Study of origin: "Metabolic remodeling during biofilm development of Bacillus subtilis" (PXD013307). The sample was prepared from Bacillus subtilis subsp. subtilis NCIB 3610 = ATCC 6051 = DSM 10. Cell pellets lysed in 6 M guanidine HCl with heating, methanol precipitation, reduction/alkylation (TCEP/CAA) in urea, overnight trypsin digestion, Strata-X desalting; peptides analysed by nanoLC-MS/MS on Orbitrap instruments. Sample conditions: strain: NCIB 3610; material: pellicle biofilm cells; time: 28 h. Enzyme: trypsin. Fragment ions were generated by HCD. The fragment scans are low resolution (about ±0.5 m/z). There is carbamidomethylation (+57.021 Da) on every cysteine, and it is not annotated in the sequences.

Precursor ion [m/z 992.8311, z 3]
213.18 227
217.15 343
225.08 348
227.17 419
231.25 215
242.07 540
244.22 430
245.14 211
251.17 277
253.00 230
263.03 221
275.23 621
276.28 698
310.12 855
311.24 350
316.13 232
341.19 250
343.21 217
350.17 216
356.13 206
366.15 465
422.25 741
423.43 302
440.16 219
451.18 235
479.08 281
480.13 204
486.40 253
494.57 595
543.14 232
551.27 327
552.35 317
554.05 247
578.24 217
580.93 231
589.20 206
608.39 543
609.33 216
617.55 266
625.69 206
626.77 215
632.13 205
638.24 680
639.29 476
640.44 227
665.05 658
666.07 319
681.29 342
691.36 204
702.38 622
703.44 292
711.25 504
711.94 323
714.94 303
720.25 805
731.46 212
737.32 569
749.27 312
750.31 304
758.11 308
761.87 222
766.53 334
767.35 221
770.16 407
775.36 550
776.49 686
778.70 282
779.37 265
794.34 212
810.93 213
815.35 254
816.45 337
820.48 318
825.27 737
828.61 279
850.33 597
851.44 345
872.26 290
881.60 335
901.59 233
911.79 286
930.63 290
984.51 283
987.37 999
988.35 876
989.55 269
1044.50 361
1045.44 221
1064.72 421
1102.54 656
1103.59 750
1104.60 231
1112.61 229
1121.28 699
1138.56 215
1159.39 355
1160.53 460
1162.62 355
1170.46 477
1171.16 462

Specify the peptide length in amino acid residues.
27 amino acid residues.

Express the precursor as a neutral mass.
From (m/z − 1.00728) × 3 we get 2975.471 Da.

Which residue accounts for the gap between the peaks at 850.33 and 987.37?
The separation is 137.04, consistent with histidine (H) at residue mass 137.06.

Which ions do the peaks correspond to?
  275.23 y2
  422.25 y3
  551.27 y4
  638.24 y5
  737.32 y6
  850.33 y7
  987.37 y8
  1102.54 y9
  778.70 y13^2+
  1138.56 y20^2+
  815.35 b8
  1044.50 b11
  1159.39 b12
  711.25 b14^2+
  775.36 b15^2+
  825.27 b16^2+
  881.60 b17^2+
  1170.46 b22^2+
  872.26 b9 or b17-18^2+
  851.44 y7 13C
  1045.44 b11 13C

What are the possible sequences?
STAGDNRLGGDDFDQVIIDHLVSEFKK [99%]

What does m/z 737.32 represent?
The peak at m/z 737.32 is the ion y6, which here means the last 6 residues (VSEFKK), charge 1+.

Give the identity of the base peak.
The ion observed at m/z 987.37 is y8. It represents the last 8 residues (HLVSEFKK), charge 1+.

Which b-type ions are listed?
b8, b11, b12, b14, b15, b16, b17 and b22.

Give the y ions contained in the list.
y2, y3, y4, y5, y6, y7, y8, y9, y13 and y20.